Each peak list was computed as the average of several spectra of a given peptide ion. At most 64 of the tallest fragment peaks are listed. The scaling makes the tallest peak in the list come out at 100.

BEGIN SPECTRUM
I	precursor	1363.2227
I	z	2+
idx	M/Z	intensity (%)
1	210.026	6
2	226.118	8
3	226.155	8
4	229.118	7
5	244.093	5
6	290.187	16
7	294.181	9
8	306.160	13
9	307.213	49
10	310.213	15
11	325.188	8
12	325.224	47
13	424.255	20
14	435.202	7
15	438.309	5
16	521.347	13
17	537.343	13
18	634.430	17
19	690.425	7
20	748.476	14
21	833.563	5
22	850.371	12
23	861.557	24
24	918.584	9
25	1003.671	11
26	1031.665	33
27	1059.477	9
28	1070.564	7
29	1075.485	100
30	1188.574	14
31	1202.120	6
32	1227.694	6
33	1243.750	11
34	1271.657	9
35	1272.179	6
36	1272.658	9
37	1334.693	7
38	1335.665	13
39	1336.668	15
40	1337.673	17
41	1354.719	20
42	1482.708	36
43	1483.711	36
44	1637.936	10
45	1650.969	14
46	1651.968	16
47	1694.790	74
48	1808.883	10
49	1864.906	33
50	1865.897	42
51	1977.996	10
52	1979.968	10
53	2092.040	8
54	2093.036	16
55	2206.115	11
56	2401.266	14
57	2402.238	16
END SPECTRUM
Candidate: KPVPVLNIGLPDFFIPQGTQEEMR - 0.99
Modifications: none
Theoretical neutral mass: 2724.4309 Da
Intensity explained: 80%
From protein: 1-deoxy-D-xylulose-5-phosphate synthase (dxs, P77488)
Location: 578-601
Peak annotations:
y2 306.16
y3 435.20
y7 850.37
y9 1075.49
y10 1188.57
y12 1482.71
y14 1694.79
y16 1864.91
y17 1978.00
y18 2092.04
y21 2401.27
b2 226.16
b3 325.22
b5 521.35
b6 634.43
b7 748.48
b8 861.56
b9 918.58
b10 1031.67
b12 1243.75
b15 1650.97
b3-H2O 307.21
b22-NH3++ 1202.12
a8 833.56
a10 1003.67
p-NH3++ 1354.72
internal-PQ 226.12
internal-PVP 294.18
internal-PVL 310.21
internal-PVLN 424.26
internal-PVLNI 537.34
y12 isotope 1483.71
b15 isotope 1651.97
y16 isotope 1865.90
y18 isotope 2093.04
y21 isotope 2402.24

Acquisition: This sample is of Escherichia coli origin. Fragmentation was done with HCD.